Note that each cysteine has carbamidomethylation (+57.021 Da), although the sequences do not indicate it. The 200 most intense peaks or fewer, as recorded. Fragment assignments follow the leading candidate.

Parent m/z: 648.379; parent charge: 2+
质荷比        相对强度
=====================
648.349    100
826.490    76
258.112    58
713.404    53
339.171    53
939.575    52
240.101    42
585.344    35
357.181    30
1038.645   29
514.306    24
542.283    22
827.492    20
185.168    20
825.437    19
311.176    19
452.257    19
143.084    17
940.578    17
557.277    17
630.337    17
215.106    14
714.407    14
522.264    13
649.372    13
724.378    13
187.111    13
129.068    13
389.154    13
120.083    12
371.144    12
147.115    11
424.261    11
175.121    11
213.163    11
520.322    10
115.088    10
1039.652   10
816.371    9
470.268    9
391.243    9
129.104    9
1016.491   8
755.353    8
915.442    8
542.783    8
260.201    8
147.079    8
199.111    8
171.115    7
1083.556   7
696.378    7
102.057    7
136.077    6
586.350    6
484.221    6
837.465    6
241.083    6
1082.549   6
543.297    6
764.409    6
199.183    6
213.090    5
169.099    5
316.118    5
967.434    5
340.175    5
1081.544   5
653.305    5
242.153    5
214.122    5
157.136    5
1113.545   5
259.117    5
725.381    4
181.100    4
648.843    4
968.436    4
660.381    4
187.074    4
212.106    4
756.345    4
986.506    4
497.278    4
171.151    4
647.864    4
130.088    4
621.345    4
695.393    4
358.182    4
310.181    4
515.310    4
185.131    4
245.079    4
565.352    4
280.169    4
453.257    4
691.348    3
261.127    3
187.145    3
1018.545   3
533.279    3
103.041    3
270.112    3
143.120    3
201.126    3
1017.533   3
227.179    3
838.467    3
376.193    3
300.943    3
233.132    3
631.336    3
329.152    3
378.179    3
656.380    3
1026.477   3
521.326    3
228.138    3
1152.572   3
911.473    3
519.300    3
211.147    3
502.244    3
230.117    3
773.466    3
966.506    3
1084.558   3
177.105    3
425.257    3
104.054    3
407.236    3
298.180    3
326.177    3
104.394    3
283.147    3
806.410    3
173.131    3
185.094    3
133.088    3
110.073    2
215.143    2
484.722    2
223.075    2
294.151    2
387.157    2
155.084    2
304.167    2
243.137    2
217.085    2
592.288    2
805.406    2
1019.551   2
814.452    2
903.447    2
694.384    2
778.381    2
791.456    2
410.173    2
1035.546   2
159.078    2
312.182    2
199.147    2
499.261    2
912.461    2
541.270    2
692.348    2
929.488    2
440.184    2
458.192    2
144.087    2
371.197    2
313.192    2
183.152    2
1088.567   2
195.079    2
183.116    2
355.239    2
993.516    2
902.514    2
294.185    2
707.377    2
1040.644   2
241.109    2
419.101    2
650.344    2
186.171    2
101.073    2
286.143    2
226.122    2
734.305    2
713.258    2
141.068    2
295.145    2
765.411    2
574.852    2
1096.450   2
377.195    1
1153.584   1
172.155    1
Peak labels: {"175.121": "y(1) +R", "304.167": "y(2) +E", "514.306": "y(4) +PL", "585.344": "y(5) +A", "713.404": "y(6) +Q", "826.490": "y(7) +I", "939.575": "y(8) +I", "1038.645": "y(9) +V", "258.112": "b(2) +EQ", "357.181": "b(3) +V", "470.268": "b(4) +I", "497.278": "y(4)-NH3", "695.393": "y(6)-H2O", "696.378": "y(6)-NH3", "574.852": "y(10)-H2O++", "240.101": "b(2)-H2O", "241.083": "b(2)-NH3", "339.171": "b(3)-H2O", "452.257": "b(4)-H2O", "694.384": "b(6)-NH3", "102.057": "a(1)", "230.117": "a(2)", "169.099": "int(AP)", "183.152": "int(PL-CO)", "185.168": "int(VI-CO)", "199.183": "int(II-CO)", "211.147": "int(PL)", "213.163": "int(VI)", "215.143": "int(LE-CO)", "227.179": "int(II)", "228.138": "int(QV)", "242.153": "int(IQ)", "243.137": "int(LE)", "313.192": "int(IQA)", "355.239": "int(IIQ)", "101.073": "Imm-Q", "186.171": "int(VI-CO) M+1", "259.117": "b(2) M+1", "340.175": "b(3)-H2O M+1", "358.182": "b(3) M+1", "453.257": "b(4)-H2O M+1", "515.310": "y(4) M+1", "586.350": "y(5) M+1", "714.407": "y(6) M+1", "827.492": "y(7) M+1", "940.578": "y(8) M+1", "1039.652": "y(9) M+1"}
Proposed sequence: EQVIIQAPLER (prob. 99%)
Chemical formula: C57H98N16O18; Intensity explained: 45%; Bonds covered: 8 of 10
Likely interfering peptide: IAPTVYMPYDK/2 at m/z 649.34, with y(1) 147.115, b(2) 185.131, y(4) 522.264, y(5) 653.305, y(6) 816.371, y(7) 915.442, y(8) 1016.491, y(9) 1113.545

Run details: Sample conditions: material: bacterial cells; medium: meat simulation medium; time: exponential growth phase. The digestion used trypsin. Acquisition: HCD on Q Exactive HF-X.